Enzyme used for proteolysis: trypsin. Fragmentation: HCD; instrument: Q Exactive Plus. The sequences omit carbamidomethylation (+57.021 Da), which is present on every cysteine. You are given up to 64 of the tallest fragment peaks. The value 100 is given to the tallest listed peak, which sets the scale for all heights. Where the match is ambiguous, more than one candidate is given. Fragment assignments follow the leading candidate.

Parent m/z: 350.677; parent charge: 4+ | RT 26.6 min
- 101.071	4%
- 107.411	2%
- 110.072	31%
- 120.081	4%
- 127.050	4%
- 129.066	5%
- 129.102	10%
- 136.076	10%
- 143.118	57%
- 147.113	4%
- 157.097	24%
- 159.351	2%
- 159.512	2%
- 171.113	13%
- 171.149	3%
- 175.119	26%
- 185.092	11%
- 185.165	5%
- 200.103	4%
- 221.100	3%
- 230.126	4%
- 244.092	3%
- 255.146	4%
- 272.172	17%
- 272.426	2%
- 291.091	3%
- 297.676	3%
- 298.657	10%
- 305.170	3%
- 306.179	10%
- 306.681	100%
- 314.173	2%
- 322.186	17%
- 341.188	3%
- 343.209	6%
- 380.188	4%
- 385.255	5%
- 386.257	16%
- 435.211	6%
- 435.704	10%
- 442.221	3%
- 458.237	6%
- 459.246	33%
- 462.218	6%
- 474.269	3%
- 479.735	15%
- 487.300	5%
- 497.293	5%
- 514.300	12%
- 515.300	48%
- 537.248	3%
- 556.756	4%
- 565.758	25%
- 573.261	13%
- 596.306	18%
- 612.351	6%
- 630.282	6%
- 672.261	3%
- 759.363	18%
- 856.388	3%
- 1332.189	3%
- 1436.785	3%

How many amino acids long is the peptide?
12 amino acid residues.

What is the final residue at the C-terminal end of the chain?
Arginine, R.

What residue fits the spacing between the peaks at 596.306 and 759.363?
Delta = 163.057; match: tyrosine (Y) (residue mass 163.063).

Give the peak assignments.
y(1) +R at 175.12; y(2) +F at 322.19; y(3) +H at 459.25; y(3)^2 at 230.13; y(4) +H at 596.31; y(4)^2 at 298.66; y(5) +Y at 759.36; y(5)^2 at 380.19; y(7)^2 +AQ at 479.74; y(8)^2 +D at 537.25; y(9)^2 +G at 565.76; b(2) +AV at 171.11; y(6)-17^2 at 435.70; y(9)-18^2 at 556.76; b(9)-18^2 at 462.22; a(2) at 143.12; internal-VG-28 at 129.10; internal-VG at 157.10; internal-AQ at 200.10; internal-GDA at 244.09; Q immonium at 101.07; H immonium at 110.07; F immonium at 120.08; Y immonium at 136.08

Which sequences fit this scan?
AVVGDAQYHHFR
ID confidence: very high